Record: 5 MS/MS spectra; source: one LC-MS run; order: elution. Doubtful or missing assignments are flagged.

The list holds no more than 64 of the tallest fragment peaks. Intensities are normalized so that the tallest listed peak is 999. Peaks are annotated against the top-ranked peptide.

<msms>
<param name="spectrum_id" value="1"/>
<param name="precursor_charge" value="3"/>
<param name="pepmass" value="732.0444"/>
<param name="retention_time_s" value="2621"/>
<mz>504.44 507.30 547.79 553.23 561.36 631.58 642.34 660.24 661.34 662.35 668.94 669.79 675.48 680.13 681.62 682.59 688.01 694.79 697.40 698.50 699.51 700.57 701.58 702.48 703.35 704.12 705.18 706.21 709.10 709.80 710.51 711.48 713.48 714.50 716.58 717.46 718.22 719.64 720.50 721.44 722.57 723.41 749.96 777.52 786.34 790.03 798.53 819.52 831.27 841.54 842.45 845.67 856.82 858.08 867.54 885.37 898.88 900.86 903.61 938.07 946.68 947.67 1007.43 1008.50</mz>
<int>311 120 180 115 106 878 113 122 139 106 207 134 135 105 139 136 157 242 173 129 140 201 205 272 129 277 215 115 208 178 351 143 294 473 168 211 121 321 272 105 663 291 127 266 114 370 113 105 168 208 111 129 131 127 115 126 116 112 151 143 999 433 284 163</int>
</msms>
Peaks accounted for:
504.44: y8++
507.30: y4
631.58: y17+++
642.34: b13++
697.40: b7
722.57: b14++
777.52: y14++ or b15-H2O++
841.54: y15++
885.37: b9
946.68: y17++
1007.43: y8
1008.50: y8 iso1
Peptide: GMIPLKGSTLTSPC[Carbamidomethyl]QDFGKR picked at isotope +1
Probability: 99%
Mods: carbamidomethylation on C14
Molecular formula: C94H157N27O29S2
Monoisotopic mass: 2192.1082 Da
Protein: Pleckstrin (Plek, Q9JHK5)
Precursor neutral mass: 2193.111 Da (M+1 peak)

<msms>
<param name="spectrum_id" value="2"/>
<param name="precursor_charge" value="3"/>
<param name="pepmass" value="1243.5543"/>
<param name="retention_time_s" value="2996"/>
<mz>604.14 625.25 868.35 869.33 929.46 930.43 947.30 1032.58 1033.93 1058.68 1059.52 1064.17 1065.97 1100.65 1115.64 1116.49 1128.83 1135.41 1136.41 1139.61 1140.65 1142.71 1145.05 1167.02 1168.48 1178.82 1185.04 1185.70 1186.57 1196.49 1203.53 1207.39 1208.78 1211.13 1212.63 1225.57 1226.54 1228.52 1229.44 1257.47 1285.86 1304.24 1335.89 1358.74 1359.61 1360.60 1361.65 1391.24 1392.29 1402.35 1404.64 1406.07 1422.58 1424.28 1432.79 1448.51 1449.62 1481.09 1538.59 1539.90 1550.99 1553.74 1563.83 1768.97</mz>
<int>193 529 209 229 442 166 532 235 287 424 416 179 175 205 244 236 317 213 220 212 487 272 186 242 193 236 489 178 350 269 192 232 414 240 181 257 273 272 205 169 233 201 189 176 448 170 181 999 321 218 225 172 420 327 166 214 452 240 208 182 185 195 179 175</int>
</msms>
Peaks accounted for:
604.14: b5
625.25: y5
868.35: y7
929.46: b8-H2O
947.30: b8
1115.64: b10
1128.83: y30+++
1136.41: y20++
1185.04: y21++
1225.57: b23++
1228.52: b11
1229.44: b11 iso1
1359.61: b12
1360.60: b12 iso1
1391.24: y25++
1404.64: y12-H2O
1422.58: y12
1553.74: y28-H2O++
Peptide: MNVC[Carbamidomethyl]VSKQPAIMPGQSYGLEDGSC[Carbamidomethyl]SYKDFSESR picked at isotope +1
Probability: 90%
Mods: carbamidomethylation on C4 and carbamidomethylation on C24
Molecular formula: C156H243N43O55S4
Monoisotopic mass: 3726.6423 Da
Protein: Heterogeneous nuclear ribonucleoprotein L (Hnrnpl, Q8R081)
Precursor neutral mass: 3727.641 Da (M+1 peak)

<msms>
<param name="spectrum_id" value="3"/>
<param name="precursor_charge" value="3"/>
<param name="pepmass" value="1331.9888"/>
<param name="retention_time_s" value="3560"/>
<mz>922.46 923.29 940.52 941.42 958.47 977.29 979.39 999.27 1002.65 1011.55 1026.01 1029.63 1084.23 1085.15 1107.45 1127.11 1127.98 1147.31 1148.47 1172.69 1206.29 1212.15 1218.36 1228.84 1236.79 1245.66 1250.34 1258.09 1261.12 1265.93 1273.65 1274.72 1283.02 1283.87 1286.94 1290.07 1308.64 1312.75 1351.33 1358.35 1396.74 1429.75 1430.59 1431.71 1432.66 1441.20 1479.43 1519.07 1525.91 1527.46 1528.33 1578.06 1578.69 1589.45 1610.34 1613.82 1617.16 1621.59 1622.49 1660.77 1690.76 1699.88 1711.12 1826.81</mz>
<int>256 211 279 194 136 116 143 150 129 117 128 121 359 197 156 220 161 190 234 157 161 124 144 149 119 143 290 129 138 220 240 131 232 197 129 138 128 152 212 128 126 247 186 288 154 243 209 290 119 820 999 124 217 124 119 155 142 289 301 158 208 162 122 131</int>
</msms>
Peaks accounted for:
922.46: b9-H2O or b26+++
940.52: b9 or y9-H2O
958.47: y9
1084.23: y19++
1148.47: y20++
1351.33: y24++
1429.75: y13
1430.59: y13 iso1
1527.46: y28++
1578.06: y29++
1610.34: b30++
1621.59: y30++
1826.81: b18
Peptide: LSLEGDHSTPPSAYGSVKPYTNFDAERDALNIETAVK picked at isotope +1
Probability: 70%
Other possibilities: LSLEGDHSTPPSAYGSVKPYTN[Deamidated]FDAERDALNIETAVK (prob. 10%); LSLEGDHSTPPSAYGSVKPYTNFDAERDALN[Deamidated]IETAVK (prob. 5%); anything else (prob. 15%)
Protein: Annexin A2 (Anxa2, P07356)
Precursor neutral mass: 3992.945 Da (M+1 peak)

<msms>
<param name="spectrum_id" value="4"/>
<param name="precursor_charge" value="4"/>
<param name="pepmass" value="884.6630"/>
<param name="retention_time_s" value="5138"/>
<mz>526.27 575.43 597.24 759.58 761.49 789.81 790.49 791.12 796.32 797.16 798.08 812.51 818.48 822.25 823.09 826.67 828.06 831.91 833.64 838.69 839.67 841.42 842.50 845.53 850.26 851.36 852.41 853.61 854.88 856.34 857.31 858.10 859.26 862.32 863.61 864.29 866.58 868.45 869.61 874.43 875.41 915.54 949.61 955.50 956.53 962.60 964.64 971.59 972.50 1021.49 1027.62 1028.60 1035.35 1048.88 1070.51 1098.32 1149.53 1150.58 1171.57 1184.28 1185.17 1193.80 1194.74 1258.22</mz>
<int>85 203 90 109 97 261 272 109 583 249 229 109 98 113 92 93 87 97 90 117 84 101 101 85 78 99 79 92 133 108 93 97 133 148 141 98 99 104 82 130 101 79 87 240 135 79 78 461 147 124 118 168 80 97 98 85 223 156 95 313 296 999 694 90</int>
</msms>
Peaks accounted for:
575.43: b9++ or y5-NH3
796.32: y21+++
856.34: b7-H2O
874.43: b7
962.60: y17-H2O++
971.59: y17++
1021.49: b8
1070.51: y9
1149.53: b9
1150.58: b9 iso1
1193.80: y21++
Peptide: FRC[Carbamidomethyl]PEALFQPSFLGMESC[Carbamidomethyl]GIHETTFNSIMK picked at isotope +1
Probability: 70%
Other possibilities: FRC[Carbamidomethyl]PEALFQ[Deamidated]PSFLGMESC[Carbamidomethyl]GIHETTFNSIMK (prob. 10%); FRC[Carbamidomethyl]PEALFQPSFLGMESC[Carbamidomethyl]GIHETTFN[Deamidated]SIMK (prob. 5%); anything else (prob. 15%)
Precursor neutral mass: 3534.623 Da (M+1 peak)

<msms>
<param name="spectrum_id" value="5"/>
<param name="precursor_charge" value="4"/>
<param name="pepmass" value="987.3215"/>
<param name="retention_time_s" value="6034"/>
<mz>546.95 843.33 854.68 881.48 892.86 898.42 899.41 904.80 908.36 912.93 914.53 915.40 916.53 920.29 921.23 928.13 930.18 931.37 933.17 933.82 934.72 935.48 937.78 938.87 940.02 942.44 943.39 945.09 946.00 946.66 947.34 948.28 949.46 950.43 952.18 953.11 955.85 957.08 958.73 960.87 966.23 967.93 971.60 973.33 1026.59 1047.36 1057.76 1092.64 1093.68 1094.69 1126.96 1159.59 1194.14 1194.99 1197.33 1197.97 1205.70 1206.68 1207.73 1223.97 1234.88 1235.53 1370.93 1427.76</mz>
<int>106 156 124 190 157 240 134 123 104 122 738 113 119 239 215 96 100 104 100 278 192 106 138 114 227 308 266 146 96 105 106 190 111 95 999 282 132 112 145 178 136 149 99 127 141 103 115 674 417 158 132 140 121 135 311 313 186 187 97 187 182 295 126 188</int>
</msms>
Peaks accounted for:
546.95: y10++
881.48: y8
914.53: b26+++
916.53: y18++
946.66: b8
952.18: b27+++
966.23: y19++
1057.76: b19++
1092.64: y10
1093.68: y10 iso1
1197.33: b34+++
1205.70: y11
1370.93: b26++
Peptide: HLQLAIRNDEELNKLLGGVTIAQGGVLPNIQAVLLPK picked at isotope +1
Probability: 45%
Other possibilities: anything else (prob. 55%)
Precursor neutral mass: 3945.257 Da (M+1 peak)

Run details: The sample originates from Mus musculus. Sample details: material: pulmonary artery smooth muscle cells; genotype: BMPR2 mutant, PERK conditional knockout; treatment: hypoxia. The digesting enzyme was trypsin. Note that the instrument was Orbitrap Fusion ETD. Fragment m/z values are accurate only to about 0.5.